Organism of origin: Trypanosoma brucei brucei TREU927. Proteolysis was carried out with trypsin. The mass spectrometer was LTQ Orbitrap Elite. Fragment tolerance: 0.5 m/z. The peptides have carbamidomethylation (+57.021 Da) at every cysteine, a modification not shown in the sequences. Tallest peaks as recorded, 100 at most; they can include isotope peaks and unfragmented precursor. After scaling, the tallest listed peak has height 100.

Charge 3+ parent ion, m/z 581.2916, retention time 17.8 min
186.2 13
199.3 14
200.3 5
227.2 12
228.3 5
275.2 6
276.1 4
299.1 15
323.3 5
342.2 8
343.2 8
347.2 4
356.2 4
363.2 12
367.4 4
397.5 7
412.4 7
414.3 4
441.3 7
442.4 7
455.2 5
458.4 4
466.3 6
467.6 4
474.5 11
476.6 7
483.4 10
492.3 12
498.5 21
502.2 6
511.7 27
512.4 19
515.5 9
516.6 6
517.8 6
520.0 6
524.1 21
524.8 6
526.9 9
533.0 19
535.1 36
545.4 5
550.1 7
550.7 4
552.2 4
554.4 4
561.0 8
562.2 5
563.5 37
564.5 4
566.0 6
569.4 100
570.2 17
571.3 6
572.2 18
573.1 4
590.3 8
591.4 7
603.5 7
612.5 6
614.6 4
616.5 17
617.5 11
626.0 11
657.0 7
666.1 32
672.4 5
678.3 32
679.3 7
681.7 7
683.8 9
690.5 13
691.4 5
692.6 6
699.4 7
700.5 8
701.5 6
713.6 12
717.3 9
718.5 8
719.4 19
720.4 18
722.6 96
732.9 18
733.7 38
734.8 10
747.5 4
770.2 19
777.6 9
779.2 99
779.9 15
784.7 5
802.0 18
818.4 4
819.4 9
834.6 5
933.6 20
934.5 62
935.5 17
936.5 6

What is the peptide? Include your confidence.
#1 GQIIVDHTTVDAETSR (0.90)

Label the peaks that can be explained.
363.2 → y3
492.3 → y4
563.5 → y5
678.3 → y6
777.6 → y7
616.5 → y11^2
666.1 → y12^2
722.6 → y13^2
779.2 → y14^2
186.2 → b2
299.1 → b3
412.4 → b4
533.0 → b10^2
590.3 → b11^2
626.0 → b12^2
690.5 → b13^2
545.4 → y5-H2O
524.1 → b10-H2O^2
483.4 → b9^2 or a5
564.5 → y5+i
679.3 → y6+i

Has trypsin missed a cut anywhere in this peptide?
None.

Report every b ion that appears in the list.
b2, b3, b4, b10, b11, b12 and b13.

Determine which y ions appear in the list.
y3, y4, y5, y6, y7, y11, y12, y13 and y14.